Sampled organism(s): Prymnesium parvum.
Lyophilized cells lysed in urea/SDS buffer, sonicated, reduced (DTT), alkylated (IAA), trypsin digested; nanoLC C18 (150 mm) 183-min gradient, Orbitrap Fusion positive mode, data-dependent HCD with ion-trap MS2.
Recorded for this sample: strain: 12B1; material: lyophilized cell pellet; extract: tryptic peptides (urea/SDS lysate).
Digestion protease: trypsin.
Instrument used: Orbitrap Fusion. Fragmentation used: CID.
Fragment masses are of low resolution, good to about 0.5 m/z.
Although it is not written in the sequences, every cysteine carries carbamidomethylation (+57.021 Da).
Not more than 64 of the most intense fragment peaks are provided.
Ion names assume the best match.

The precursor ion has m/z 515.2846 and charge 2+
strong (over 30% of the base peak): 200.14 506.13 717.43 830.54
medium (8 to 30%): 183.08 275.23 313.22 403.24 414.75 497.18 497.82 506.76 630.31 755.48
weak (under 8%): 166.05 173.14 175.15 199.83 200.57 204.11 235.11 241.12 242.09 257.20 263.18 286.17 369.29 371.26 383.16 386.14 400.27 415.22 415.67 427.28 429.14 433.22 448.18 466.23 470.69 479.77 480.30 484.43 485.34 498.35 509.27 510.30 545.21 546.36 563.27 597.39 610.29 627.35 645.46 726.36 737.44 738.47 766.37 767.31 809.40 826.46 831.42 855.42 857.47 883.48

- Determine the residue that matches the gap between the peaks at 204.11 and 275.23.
  Observed difference: 71.12. Matching residue: alanine (A). Residue mass: 71.04.

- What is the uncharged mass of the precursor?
  Multiplying (m/z − 1.00728) by 2 gives a neutral mass of 1028.555 Da.

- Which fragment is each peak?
  y2: 204.11
y3: 275.23
y4: 403.24
y6: 630.31
y7: 717.43
y8: 830.54
y9(2+): 479.77
b2: 200.14
b3: 313.22
b4: 400.27
b6: 627.35
b7: 755.48
b8: 826.46
b9: 883.48
y3-H2O: 257.20
b2-NH3: 183.08
b5-NH3: 497.18
b6-NH3: 610.29
b7-H2O: 737.44
b8-NH3: 809.40
p-H2O(2+): 506.13
y8 iso1: 831.42

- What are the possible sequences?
  AQLSNIQAGK
Estimated confidence: very high

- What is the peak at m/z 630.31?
  mz=630.31; ion=y6; description=the last 6 residues (NIQAGK), charge 1+

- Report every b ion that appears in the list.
  b2, b3, b4, b6, b7, b8 and b9.